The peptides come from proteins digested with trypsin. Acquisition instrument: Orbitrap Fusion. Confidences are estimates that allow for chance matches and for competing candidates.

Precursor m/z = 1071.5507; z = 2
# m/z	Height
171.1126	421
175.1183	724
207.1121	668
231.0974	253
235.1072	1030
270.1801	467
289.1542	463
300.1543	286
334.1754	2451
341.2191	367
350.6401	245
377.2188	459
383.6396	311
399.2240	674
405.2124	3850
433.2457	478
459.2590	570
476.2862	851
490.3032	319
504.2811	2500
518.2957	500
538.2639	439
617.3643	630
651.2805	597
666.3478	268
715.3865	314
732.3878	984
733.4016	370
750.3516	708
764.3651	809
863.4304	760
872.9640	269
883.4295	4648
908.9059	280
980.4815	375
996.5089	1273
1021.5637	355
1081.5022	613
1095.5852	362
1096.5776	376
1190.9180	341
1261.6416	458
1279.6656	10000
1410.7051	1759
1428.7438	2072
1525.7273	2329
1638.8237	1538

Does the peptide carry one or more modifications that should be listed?
The answer is no.

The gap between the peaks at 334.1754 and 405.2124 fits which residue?
With a residue mass of 71.0371, alanine (A) matches the gap of 71.0370.

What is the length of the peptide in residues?
It has 19 residues.

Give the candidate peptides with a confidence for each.
AYVAVIDMPSVIPFTTFDR
Posterior probability: 99%

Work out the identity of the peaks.
- y(1), 175.1183
- y(4), 538.2639
- y(7), 883.4295
- y(8), 996.5089
- y(9), 1095.5852
- y(11), 1279.6656
- y(12), 1410.7051
- y(13), 1525.7273
- y(14), 1638.8237
- b(2), 235.1072
- b(3), 334.1754
- b(4), 405.2124
- b(5), 504.2811
- b(6), 617.3643
- b(7), 732.3878
- b(8), 863.4304
- a(2), 207.1121
- a(4), 377.2188
- a(5), 476.2862
- int VA, 171.1126
- int VAV, 270.1801
- int AVID, 399.2240
- int YVAV, 433.2457
- int IPFT, 459.2590